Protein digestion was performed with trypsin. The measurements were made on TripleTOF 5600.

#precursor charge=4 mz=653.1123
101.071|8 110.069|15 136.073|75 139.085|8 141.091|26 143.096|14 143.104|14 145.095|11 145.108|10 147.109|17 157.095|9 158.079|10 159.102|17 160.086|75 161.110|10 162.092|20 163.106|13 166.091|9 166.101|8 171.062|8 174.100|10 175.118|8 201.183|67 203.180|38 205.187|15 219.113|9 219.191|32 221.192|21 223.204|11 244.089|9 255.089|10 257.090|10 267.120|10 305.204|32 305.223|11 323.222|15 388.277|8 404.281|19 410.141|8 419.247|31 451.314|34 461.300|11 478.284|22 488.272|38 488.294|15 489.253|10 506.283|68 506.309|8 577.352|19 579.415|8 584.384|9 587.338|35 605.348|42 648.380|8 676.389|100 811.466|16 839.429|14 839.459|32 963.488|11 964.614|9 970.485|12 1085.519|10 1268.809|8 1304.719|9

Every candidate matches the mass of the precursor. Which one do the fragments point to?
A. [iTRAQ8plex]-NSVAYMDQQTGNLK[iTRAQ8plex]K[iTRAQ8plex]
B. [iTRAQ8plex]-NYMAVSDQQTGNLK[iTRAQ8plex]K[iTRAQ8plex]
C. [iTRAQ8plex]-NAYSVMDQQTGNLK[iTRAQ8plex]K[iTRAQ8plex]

A, namely [iTRAQ8plex]-NSVAYMDQQTGNLK[iTRAQ8plex]K[iTRAQ8plex]. Looking at matched b and y ions, we get 10 for A, 6 for B and 7 for C.

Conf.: 99%
Labelled peaks:
ion	m/z
imm. Q	101.07
imm. Y	136.07
DQ internal	244.09
b1	419.25
y1	451.31
a2	478.28
b2-H2O	488.27
b2-NH3	489.25
b2	506.28
a3	577.35
y5²⁺	584.38
b3-H2O	587.34
b3	605.35
b4	676.39
y9-H2O²⁺	811.47
b5	839.46
b6	970.49
b7	1085.52
y6	1268.81